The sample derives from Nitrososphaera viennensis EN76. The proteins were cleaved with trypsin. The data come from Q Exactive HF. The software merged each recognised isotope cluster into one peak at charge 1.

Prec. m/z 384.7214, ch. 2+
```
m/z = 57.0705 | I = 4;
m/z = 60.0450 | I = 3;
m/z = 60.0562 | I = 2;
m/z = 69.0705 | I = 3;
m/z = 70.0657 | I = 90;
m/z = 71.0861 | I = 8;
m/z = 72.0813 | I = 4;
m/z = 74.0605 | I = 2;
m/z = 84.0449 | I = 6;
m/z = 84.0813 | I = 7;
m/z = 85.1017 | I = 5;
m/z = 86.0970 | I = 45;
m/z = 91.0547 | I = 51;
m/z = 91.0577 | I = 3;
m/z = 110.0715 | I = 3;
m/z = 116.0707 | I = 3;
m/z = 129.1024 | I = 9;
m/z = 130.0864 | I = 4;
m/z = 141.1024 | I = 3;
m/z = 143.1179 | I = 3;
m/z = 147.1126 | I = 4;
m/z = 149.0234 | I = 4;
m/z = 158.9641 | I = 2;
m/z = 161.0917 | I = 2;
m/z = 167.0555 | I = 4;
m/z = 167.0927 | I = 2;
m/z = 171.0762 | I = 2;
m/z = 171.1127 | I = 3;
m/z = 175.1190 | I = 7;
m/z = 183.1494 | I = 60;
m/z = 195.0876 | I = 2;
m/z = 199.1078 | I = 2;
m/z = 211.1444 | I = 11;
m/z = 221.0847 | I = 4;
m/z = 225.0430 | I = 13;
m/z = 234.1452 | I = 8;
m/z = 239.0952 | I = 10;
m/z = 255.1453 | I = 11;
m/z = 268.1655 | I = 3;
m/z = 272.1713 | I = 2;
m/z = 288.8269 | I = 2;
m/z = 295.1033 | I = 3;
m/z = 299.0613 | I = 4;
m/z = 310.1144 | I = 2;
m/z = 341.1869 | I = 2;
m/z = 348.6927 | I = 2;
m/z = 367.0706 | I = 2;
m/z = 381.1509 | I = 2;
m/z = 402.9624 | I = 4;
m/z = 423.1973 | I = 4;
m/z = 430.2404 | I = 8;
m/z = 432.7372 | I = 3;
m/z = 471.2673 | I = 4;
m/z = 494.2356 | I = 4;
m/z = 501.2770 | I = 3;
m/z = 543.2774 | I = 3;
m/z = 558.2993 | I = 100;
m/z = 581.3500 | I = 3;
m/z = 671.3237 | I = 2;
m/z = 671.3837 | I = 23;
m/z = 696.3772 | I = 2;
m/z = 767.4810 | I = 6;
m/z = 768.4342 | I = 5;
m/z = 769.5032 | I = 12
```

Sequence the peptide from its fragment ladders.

With m/z 384.7214 and charge 2+, the precursor has a neutral mass of 767.428 Da.

y series, C-terminal end first, starting from the mass of water plus a proton (19.018):
y1 175.1190: +156.1012 = R
y2 272.1713: +97.0523 = P
y4 430.2404: +158.0691 = maybe A + S, or G + T; order not shown
y5 501.2770: +71.0366 = A
y6 558.2993: +57.0223 = G
y7 671.3837: +113.0844 = L/I
End of the y ladder to MH+: 97.05 = P

b ladder as read from the N-terminus, with a proton (1.007) as the base:
b2 211.1444: +210.1371 = maybe L/I + P; order not shown
b3 268.1655: +57.0211 = G

Combined: PLGA<158.0691>PR. These steps give only the mass of each gap. Each L may be isoleucine.

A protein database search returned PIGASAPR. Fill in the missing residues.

158.0691 Da is SA, whose residues add up to 158.069.
Calculated mass 767.429 Da; observed 767.428 Da.

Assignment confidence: 99%
Peak assignments: immonium S at 60.05, immonium P at 70.07, immonium L/I at 86.10, int IG-CO at 143.12, int IG at 171.11, y1+ at 175.12, a2+ at 183.15, b2+ at 211.14, y2-NH3+ at 255.15, b3+ at 268.17, y2+ at 272.17, y4+ at 430.24, y5+ at 501.28, y6+ at 558.30, y7+ at 671.38, prec+ at 768.43